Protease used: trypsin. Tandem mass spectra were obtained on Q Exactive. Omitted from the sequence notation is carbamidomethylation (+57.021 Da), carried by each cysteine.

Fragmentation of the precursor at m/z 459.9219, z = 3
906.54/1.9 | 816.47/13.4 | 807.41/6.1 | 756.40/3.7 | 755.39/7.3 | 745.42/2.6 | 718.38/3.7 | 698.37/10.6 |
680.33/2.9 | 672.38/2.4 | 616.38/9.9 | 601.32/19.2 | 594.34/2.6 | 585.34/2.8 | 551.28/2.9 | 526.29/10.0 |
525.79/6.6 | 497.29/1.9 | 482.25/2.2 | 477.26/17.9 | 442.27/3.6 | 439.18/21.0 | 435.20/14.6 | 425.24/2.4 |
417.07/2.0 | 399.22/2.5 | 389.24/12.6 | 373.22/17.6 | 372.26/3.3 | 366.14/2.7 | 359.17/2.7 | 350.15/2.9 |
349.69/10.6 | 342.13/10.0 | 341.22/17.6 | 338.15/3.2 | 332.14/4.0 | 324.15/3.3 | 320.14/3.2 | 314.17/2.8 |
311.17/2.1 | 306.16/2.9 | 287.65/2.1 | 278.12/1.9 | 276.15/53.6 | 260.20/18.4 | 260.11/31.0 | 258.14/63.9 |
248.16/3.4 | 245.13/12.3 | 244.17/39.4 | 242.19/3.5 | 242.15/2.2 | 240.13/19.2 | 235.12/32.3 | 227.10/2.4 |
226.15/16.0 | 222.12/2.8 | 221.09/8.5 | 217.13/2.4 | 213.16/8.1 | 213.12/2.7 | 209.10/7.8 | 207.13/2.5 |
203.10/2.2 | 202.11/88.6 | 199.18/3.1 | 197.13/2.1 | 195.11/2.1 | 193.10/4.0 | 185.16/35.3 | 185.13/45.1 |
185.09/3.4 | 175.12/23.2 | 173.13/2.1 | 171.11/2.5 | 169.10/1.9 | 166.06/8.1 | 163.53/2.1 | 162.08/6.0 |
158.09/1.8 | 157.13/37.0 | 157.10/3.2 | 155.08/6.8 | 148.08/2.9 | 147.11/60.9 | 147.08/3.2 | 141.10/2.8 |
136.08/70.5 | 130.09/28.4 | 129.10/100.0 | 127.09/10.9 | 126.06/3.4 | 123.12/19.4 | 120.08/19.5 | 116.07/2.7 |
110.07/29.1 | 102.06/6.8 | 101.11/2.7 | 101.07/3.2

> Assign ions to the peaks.
ion	m/z
Imm-K	101.11
Imm-E	102.06
Imm-H	110.07
Imm-F	120.08
y(1)-H2O	129.10
y(1)-NH3	130.09
y(1)	147.11
a(2)	185.16
b(2)	213.16
y(2)-H2O	226.15
y(2)	244.17
int. PHA	306.16
int. HAE-H2O	320.14
int. HAE	338.15
int. DPH	350.15
y(3)	372.26
int. PFK	373.22
b(4)	425.24
int. PHAE	435.20
y(8)++	477.26
y(9)++	525.79
y(5)	616.38
y(6)	745.42
y(7)	816.47

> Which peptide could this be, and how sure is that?
LVDPHAEPFKPK (confidence 99%)

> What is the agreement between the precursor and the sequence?
Taking 459.9224 as the calculated m/z, the error equals -1.0 ppm.

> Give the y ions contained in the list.
y1, y2, y3, y5, y6, y7, y8 and y9.

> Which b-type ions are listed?
b2 and b4.